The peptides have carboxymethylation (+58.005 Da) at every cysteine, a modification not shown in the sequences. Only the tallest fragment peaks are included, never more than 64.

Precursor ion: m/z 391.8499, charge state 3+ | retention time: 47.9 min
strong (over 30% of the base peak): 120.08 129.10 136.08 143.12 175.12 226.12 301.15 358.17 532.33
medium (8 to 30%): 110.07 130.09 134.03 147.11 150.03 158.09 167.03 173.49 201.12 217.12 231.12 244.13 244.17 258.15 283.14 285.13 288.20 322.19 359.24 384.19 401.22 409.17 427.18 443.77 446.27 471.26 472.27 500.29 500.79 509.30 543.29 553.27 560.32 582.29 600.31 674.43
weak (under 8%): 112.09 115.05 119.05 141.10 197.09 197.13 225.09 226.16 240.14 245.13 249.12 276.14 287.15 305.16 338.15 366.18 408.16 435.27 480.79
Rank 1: CKHFELGGD(-h2o)K - strong, 90%
Calculated monoisotopic mass: 1172.5284 Da
Precursor error: -0.5 ppm
Explained intensity: 38%
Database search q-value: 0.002
Measured neutral mass: 1172.528 Da
Fragment annotation: 358.17 y4; 120.08 imm. F; 129.10 y1-H2O; 301.15 y3; 226.12 y2-H2O; 471.26 y5; 110.07 imm. H; 244.13 y2; 147.11 y1; 409.17 b3-H2O; 130.09 y1-NH3; 582.29 y6-H2O; 427.18 b3; 134.03 a1; 283.14 y3-H2O

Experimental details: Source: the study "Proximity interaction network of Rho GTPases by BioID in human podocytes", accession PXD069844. Derived from Homo sapiens. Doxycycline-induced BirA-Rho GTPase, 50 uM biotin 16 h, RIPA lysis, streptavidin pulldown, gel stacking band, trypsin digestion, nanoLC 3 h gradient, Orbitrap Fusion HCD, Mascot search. Conditions of this sample: material: immortalized podocytes, streptavidin pulldown; treatment: BioID bait Rac1; genotype: wild type. The sample was digested using trypsin. Data acquired on Orbitrap Fusion.